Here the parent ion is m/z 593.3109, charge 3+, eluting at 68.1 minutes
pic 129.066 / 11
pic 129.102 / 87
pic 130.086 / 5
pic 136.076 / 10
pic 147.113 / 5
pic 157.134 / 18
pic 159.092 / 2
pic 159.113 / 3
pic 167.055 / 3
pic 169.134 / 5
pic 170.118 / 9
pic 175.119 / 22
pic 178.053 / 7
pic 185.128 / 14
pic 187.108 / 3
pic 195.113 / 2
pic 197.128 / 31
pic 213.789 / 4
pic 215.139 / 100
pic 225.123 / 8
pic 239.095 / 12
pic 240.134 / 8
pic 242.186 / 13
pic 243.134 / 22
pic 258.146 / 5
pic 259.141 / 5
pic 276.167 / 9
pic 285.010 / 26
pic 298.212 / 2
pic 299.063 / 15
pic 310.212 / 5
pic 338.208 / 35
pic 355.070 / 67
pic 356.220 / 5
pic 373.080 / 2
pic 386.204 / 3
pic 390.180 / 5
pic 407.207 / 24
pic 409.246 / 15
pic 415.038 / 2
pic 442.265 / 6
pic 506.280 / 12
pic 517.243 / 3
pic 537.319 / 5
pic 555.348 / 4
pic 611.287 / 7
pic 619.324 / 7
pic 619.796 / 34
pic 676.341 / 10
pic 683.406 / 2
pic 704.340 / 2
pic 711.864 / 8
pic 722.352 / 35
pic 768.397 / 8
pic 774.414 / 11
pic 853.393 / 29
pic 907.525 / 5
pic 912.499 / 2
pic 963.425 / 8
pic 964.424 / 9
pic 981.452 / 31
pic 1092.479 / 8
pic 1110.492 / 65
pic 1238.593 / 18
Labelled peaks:
int LA-CO 157.134
int SV-CO 159.113
y1+ 175.119
int LA 185.128
int SV 187.108
a2+ 215.139
b2-H2O+ 225.123
int KE-H2O 240.134
int IK 242.186
b2+ 243.134
int KE 258.146
y2-NH3+ 259.141
y2+ 276.167
int ILA 298.212
b3-H2O+ 338.208
b3+ 356.220
int KEQ 386.204
y3-NH3+ 390.180
y3+ 407.207
b4-H2O+ 409.246
int AIKE 442.265
y4+ 506.280
int KEQM 517.243
y10-NH3++ 611.287
y10++ 619.796
y11++ 676.341
y6-H2O+ 704.340
y12++ 711.864
y6+ 722.352
y13++ 768.397
y7+ 853.393
b8-H2O+ 907.525
y8-NH3+ 964.424
y8+ 981.452
y9-H2O+ 1092.479
y9+ 1110.492
y10+ 1238.593
Leading candidate: EILAIKEQMESVMTR (very high)
Modified residues: none; Chemical formula: C75H132N20O25S2; Theoretical neutral mass: 1776.9114 Da; Matched intensity: 63%; Backbone bonds with an ion: 12 of 14; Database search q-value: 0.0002; Protein: C-type lectin domain-containing protein (DPMN_100969, A0A9D4R7X0); Protein's organism: Dreissena polymorpha; Precursor neutral mass: 1776.911 Da

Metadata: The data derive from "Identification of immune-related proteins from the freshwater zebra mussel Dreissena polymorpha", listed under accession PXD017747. Taxonomy: Dreissena polymorpha. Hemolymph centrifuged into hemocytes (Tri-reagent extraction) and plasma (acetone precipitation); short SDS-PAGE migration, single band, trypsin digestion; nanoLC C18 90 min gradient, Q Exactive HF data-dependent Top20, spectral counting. Enzyme: trypsin. For these measurements the instrument was Q Exactive HF.